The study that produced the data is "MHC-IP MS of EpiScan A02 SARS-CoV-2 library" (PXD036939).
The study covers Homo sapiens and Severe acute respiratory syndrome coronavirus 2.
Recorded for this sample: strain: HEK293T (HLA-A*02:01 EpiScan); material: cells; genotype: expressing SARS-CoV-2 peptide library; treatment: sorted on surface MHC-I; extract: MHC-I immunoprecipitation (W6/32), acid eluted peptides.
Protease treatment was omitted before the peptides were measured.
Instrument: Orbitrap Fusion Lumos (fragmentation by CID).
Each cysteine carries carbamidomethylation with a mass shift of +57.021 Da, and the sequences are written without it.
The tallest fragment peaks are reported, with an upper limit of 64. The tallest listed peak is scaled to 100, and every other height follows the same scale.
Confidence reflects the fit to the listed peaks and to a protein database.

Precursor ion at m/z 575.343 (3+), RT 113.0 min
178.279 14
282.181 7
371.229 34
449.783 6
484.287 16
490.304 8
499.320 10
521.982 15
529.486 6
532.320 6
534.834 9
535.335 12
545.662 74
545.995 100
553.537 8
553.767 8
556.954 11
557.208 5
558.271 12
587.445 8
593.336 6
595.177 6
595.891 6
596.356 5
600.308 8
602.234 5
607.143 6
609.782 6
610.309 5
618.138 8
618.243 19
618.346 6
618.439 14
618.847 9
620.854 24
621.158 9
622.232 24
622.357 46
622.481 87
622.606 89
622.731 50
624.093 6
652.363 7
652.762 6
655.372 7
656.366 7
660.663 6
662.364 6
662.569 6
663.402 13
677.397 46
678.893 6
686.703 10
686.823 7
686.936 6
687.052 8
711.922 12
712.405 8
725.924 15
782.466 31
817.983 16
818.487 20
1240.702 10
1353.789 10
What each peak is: 371.23 y(4), 656.37 y(7) +DGL, 449.78 b(8)^2, 499.32 b(9)^2 +V, 534.83 b(10)^2 +A, 1240.70 b(12) +DG, 620.85 b(12)^2, 1353.79 b(13) +L, 677.40 b(13)^2, 725.92 b(14)^2 +P, 782.47 b(15)^2 +L, 817.98 b(16)^2 +A, 490.30 b(9)-18^2, 282.18 int(PLA), 818.49 b(16)^2 iso1
Ranked matches:
1. VLLTMIARVADGLPLAA: 0.99
Modifications: none
Chemical formula: C78H138N20O21S
Share of listed intensity explained: 23%
Cleavages seen: 8 of 16
From protein: Vesicle-trafficking protein SEC22b (SEC22B, O75396)
Organism: Homo sapiens
Precursor neutral mass: 1723.007 Da